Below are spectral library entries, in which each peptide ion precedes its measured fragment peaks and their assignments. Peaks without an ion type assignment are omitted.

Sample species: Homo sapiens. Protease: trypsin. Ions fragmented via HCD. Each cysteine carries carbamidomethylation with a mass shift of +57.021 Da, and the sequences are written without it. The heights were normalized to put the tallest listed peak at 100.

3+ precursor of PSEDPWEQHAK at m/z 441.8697
102.055 38 immonium E
110.071 30 immonium H
129.102 62 y1-H2O
130.086 38 y1-NH3
147.112 58 y1
159.091 100 immonium W
167.081 19 b2-H2O
185.091 27 b2
217.082 17 internal-SE
218.149 17 y2
256.144 22 internal-PW-CO
284.138 21 internal-PW
355.206 17 y3
391.188 15 y6-NH3²⁺
411.150 16 b4-H2O
429.161 67 b4
448.226 60 y7²⁺
466.242 15 y4-NH3
526.213 25 b5
594.296 33 y5-H2O
612.309 62 y5
798.386 25 y6
895.433 15 y7
ID confidence: 99%

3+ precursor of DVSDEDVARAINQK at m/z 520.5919
102.055 6 immonium E
129.102 15 y1-H2O
130.086 8 y1-NH3
147.112 12 y1
187.107 100 a2
203.066 6 internal-SD
215.102 15 b2
258.144 6 y2-NH3
389.213 7 y3
447.133 4 internal-SDED
450.274 7 y8²⁺
572.308 13 y10²⁺
629.821 8 y11²⁺
664.825 8 y12-NH3²⁺
673.337 74 y12²⁺
800.477 4 y7
ID confidence: 99%

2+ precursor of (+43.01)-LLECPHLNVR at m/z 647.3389
243.133 9 internal-LE
270.181 25 b2
319.689 17 y5²⁺
368.216 15 y6²⁺
388.230 11 y3
399.223 14 b3
403.163 6 internal-LEC
448.231 22 y7²⁺
501.314 12 y4
503.747 11 y8-H2O²⁺
512.753 14 y8²⁺
569.294 27 y9²⁺
638.375 12 y5
638.826 17 parent-NH3²⁺
735.424 100 y6
895.454 47 y7
1024.497 41 y8
1137.580 10 y9
ID confidence: 99%